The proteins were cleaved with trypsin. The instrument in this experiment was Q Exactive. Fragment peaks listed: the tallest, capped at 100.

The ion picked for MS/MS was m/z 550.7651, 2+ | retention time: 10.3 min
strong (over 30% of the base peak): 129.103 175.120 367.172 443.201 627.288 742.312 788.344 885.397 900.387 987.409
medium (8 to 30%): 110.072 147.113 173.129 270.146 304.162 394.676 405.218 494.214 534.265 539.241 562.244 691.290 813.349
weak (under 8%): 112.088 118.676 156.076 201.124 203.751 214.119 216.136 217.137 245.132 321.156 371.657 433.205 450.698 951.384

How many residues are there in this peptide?
9 residues.

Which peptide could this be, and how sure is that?
  SKPPEEEER | 99%

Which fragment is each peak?
175.120 is y1, 304.162 is y2, 433.205 is y3, 562.244 is y4, 691.290 is y5, 788.344 is y6, 394.676 is y6^2+, 885.397 is y7, 443.201 is y7^2+, 216.136 is b2, 270.146 is b5^2+, 112.088 is Imm-R-NH3